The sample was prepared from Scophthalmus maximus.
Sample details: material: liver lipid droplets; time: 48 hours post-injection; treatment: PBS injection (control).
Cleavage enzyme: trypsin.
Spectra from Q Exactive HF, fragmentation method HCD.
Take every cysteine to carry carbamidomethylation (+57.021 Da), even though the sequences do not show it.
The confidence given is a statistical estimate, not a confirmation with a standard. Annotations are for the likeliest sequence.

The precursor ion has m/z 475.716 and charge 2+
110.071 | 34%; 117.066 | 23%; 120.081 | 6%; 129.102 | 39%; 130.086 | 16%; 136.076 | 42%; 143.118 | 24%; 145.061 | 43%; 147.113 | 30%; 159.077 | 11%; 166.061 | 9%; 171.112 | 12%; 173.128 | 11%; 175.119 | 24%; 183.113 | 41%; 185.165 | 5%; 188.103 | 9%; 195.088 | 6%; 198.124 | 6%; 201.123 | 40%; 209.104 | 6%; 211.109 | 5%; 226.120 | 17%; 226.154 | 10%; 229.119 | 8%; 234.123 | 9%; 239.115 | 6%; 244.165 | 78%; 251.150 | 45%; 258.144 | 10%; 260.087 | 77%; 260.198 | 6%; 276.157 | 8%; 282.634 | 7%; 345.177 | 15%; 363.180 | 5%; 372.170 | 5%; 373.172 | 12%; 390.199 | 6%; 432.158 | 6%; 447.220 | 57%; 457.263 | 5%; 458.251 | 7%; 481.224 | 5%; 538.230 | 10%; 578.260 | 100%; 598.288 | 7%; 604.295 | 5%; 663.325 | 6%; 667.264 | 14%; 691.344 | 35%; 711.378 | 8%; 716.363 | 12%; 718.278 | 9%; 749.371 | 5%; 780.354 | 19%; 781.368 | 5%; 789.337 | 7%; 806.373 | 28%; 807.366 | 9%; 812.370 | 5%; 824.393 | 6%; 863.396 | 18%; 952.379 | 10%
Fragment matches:
y1	147.113
y2	276.157
y3	390.199
y4	447.220
y5	578.260
y6	691.344
y7	806.373
y8	863.396
b2	145.061
b3	260.087
b4	373.172
y1-H2O	129.102
y1-NH3	130.086
y2-H2O	258.144
a2	117.066
a4	345.177
internal-DI-CO	201.123
internal-DI	229.119
internal-MGNE	432.158
Peptide call: SGDIMGNEK
How sure: very high, 99%
Alternatives: -
Elemental formula: C37H63N11O16S; Calculated mass: 949.4175 Da; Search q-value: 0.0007; Measured neutral mass: 949.417 Da; Order taken from the database: none